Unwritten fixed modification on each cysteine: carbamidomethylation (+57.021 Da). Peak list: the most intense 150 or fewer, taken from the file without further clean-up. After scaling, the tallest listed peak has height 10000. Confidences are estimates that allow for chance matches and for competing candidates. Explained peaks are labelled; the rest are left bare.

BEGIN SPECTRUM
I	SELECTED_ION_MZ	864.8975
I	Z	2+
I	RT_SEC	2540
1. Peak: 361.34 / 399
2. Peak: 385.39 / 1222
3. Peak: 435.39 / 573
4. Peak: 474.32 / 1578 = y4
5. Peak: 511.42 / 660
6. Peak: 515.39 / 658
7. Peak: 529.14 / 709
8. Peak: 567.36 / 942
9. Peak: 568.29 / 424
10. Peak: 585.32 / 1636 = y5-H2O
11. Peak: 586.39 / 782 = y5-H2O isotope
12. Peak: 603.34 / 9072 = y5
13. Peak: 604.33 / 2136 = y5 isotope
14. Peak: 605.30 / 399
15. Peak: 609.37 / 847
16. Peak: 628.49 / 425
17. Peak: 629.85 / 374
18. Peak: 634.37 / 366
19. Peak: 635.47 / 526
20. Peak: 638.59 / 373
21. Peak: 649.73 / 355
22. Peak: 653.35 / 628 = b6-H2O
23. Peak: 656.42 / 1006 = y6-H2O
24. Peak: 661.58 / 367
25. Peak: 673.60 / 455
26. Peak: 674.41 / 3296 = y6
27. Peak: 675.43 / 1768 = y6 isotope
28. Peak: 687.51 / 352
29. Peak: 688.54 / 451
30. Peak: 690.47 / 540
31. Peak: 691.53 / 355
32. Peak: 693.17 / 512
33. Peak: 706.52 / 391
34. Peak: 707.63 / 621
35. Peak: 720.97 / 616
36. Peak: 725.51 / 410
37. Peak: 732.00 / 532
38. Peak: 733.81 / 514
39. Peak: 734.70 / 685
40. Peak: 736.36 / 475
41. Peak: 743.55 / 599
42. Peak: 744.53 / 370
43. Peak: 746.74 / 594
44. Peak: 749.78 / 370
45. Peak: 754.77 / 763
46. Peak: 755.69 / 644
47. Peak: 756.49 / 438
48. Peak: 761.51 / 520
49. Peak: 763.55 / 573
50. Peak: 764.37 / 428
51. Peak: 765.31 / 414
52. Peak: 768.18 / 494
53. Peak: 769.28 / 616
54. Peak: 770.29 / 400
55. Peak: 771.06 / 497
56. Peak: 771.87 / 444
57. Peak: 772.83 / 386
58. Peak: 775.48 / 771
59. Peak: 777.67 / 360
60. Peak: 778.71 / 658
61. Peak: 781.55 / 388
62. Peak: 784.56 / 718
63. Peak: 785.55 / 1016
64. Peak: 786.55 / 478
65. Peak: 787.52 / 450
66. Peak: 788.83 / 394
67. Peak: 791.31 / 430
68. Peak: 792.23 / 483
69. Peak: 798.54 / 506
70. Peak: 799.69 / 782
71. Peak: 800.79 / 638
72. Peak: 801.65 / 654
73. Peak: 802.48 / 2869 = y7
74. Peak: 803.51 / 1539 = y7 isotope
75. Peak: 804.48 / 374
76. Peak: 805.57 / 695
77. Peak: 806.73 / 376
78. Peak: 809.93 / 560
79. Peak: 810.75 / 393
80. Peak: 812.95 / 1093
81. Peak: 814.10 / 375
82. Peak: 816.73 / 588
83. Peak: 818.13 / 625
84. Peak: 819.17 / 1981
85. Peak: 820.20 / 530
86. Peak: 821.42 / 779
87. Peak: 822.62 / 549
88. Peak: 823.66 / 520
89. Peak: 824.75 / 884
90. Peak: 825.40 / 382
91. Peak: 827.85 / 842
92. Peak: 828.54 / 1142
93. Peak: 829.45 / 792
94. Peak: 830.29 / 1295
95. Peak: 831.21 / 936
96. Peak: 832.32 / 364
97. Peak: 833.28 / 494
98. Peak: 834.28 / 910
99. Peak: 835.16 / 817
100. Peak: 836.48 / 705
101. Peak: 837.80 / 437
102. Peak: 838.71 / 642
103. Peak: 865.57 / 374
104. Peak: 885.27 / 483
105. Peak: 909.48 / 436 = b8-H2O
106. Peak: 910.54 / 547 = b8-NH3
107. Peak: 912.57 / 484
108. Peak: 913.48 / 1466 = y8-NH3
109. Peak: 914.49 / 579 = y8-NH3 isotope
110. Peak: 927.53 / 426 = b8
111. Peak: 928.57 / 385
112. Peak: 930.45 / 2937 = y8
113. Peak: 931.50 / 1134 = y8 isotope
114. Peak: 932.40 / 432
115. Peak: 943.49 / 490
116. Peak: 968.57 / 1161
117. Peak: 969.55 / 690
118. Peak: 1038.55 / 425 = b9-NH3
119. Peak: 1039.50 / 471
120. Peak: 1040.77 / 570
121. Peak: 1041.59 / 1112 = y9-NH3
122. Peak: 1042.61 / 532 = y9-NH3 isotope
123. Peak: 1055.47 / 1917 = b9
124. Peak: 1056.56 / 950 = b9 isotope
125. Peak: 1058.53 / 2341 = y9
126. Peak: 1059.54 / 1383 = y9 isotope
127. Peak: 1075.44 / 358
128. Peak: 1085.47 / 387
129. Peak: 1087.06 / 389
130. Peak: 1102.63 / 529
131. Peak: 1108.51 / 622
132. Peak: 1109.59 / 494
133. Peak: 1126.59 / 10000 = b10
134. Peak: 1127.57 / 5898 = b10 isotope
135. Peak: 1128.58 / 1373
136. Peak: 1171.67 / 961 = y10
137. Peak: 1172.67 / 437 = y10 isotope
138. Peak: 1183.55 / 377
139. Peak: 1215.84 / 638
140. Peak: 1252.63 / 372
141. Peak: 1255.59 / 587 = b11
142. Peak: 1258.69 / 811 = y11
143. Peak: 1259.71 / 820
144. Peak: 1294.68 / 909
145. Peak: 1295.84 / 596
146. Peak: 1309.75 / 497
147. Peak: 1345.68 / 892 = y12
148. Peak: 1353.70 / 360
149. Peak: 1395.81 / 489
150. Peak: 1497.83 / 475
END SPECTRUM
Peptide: YGYSSLQQQAENQGR - confident
Mods: none | Molecular formula: C72H109N23O27 | Theoretical neutral mass: 1727.7863 Da | Mass error: -3.4 ppm | Bond coverage: 9 of 14 | Neutral mass: 1727.780 Da | Order taken from the database: Y1-Y3, N12-R15

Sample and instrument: Species of origin: Drosophila melanogaster. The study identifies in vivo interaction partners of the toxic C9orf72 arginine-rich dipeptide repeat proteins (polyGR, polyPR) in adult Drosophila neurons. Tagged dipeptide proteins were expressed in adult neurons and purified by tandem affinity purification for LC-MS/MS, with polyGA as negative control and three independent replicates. Recorded for this sample: material: brain (adult neurons); genotype: elavGS-driven polyPR (90-100 repeats) with GSTAP tag; treatment: bait: polyPR; extract: tandem affinity purification (GSTAP). The proteins had been digested by trypsin. These are CID spectra acquired on LTQ Orbitrap Velos. Fragment m/z values are accurate only to about 0.5.